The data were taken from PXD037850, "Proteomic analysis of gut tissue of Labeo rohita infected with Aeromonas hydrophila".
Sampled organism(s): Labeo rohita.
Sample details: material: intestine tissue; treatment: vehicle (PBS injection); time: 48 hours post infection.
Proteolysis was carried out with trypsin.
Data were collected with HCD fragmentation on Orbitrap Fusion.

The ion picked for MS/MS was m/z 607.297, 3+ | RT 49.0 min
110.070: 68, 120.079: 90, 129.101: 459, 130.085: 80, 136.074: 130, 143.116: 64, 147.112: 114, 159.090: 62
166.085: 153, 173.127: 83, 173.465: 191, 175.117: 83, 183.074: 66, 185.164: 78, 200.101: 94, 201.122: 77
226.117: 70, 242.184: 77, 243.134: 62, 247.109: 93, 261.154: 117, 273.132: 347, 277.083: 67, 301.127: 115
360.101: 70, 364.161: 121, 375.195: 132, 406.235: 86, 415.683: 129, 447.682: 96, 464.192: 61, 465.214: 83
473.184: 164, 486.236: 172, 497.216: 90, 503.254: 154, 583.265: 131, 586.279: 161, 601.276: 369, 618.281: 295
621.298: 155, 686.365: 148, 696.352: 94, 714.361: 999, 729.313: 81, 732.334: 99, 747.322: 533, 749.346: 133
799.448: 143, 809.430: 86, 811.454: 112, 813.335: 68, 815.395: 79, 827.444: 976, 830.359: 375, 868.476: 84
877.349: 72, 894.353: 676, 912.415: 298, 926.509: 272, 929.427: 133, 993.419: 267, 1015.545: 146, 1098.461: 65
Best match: KLEDDILVM(ox)EDQNNK - confident
PTMs: oxidation on M9 | Theoretical neutral mass: 1818.8669 Da | Share of listed intensity explained: 68% | Taxon: Labeo rohita | Observed mass: 1818.869 Da | Order taken from the database: K1-L2, E3-D5
Annotation:
110.070: 68 "?", 120.079: 90 "?", 129.101: 459 "y1-H2O", 130.085: 80 "y1-NH3", 136.074: 130 "?", 143.116: 64 "?", 147.112: 114 "y1", 159.090: 62 "?"
166.085: 153 "?", 173.127: 83 "?", 173.465: 191 "?", 175.117: 83 "?", 183.074: 66 "?", 185.164: 78 "?", 200.101: 94 "?", 201.122: 77 "?"
226.117: 70 "?", 242.184: 77 "b2", 243.134: 62 "internal LE", 247.109: 93 "internal VM(ox)", 261.154: 117 "y2", 273.132: 347 "?", 277.083: 67 "internal M(ox)E", 301.127: 115 "y5-NH3++"
360.101: 70 "internal EDD", 364.161: 121 "?", 375.195: 132 "y3", 406.235: 86 "?", 415.683: 129 "y7-CH4SO++", 447.682: 96 "y7++", 464.192: 61 "?", 465.214: 83 "y8-CH4SO++"
473.184: 164 "internal LEDD", 486.236: 172 "?", 497.216: 90 "y8++", 503.254: 154 "y4", 583.265: 131 "b5-H2O", 586.279: 161 "?", 601.276: 369 "b5", 618.281: 295 "y5"
621.298: 155 "?", 686.365: 148 "a6", 696.352: 94 "b6-H2O", 714.361: 999 "b6", 729.313: 81 "y6-H2O", 732.334: 99 "?", 747.322: 533 "y6", 749.346: 133 "?"
799.448: 143 "a7", 809.430: 86 "b7-H2O", 811.454: 112 "?", 813.335: 68 "?", 815.395: 79 "?", 827.444: 976 "b7", 830.359: 375 "y7-CH4SO", 868.476: 84 "?"
877.349: 72 "?", 894.353: 676 "y7", 912.415: 298 "?", 926.509: 272 "b8", 929.427: 133 "y8-CH4SO", 993.419: 267 "y8", 1015.545: 146 "?", 1098.461: 65 "?"